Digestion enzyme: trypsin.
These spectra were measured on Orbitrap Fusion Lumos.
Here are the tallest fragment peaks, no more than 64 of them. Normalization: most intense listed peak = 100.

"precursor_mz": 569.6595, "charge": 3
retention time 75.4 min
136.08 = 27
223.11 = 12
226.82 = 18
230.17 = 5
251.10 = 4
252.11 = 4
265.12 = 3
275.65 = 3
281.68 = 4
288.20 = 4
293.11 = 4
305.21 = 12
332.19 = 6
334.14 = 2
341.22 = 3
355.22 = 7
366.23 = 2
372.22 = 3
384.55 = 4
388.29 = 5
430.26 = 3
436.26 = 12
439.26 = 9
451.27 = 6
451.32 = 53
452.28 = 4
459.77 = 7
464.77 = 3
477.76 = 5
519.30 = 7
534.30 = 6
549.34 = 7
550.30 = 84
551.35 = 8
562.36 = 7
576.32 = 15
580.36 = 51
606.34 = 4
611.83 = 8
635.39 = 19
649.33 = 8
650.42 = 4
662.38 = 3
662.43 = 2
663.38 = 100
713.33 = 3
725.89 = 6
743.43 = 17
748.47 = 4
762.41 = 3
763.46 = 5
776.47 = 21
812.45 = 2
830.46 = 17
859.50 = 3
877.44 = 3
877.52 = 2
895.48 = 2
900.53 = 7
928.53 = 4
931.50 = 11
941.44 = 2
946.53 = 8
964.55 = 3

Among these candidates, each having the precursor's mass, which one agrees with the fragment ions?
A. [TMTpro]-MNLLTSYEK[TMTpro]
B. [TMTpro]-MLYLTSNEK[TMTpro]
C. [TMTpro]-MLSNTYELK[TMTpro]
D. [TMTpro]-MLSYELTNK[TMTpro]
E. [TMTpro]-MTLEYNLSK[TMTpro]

A = [TMTpro]-MNLLTSYEK[TMTpro].

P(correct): 99%
Labelled peaks:
m/z 451.32: y1
m/z 580.36: y2
m/z 743.43: y3
m/z 372.22: y3^2
m/z 830.46: y4
m/z 931.50: y5
m/z 436.26: b1
m/z 550.30: b2
m/z 663.38: b3
m/z 776.47: b4
m/z 877.52: b5
m/z 964.55: b6
m/z 281.68: y2-H2O^2
m/z 812.45: y4-H2O
m/z 859.50: b5-H2O
m/z 946.53: b6-H2O
m/z 635.39: a3
m/z 748.47: a4
m/z 223.11: internal SY-CO
m/z 251.10: internal SY
m/z 265.12: internal YE-CO
m/z 293.11: internal YE
m/z 136.08: imm Y
m/z 305.21: whole tag